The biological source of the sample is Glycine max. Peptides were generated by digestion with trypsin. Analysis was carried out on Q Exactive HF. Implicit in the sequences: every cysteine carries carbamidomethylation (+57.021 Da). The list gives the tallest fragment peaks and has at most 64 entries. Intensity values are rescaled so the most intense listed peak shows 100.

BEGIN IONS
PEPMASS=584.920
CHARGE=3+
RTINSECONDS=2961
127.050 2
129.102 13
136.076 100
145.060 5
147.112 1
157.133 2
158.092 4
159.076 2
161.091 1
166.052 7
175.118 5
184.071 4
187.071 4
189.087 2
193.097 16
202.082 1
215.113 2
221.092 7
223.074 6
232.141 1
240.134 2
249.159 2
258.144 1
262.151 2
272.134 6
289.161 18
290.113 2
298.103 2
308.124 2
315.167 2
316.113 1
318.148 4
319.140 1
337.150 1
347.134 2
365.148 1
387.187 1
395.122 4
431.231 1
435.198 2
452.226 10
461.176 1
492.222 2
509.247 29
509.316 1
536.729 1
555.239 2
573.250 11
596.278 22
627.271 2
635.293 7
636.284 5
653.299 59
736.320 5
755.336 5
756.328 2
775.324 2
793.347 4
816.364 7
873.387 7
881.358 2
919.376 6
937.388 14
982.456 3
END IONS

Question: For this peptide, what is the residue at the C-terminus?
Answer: R (arginine).

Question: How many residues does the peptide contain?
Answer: Residues: 17.

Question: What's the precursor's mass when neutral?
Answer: Applying (m/z − 1.00728) × 3 yields 1751.738 Da.

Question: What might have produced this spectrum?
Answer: KEEGEYGSGYGSGYGGR
Probability: 99%
Other contenders: n/a

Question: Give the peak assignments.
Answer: [(175.118, "y1"), (232.141, "y2"), (289.161, "y3"), (452.226, "y4"), (509.247, "y5"), (596.278, "y6"), (653.299, "y7"), (816.364, "y8"), (873.387, "y9"), (258.144, "b2"), (387.187, "b3"), (573.250, "b5"), (736.320, "b6"), (937.388, "b9"), (158.092, "y1-NH3"), (215.113, "y2-NH3"), (272.134, "y3-NH3"), (435.198, "y4-NH3"), (492.222, "y5-NH3"), (635.293, "y7-H2O"), (318.148, "y7-H2O(2+)"), (240.134, "b2-H2O"), (555.239, "b5-H2O"), (775.324, "b7-H2O"), (919.376, "b9-H2O"), (127.050, "internal GS-H2O"), (145.060, "internal GS"), (159.076, "internal EG-CO"), (184.071, "internal GSG-H2O"), (187.071, "internal EG"), (193.097, "internal YG-CO"), (202.082, "internal GSG"), (221.092, "internal YG"), (290.113, "internal YGS-H2O"), (298.103, "internal EEG-H2O"), (308.124, "internal YGS"), (316.113, "internal EEG"), (365.148, "internal YGSG"), (136.076, "immonium Y")]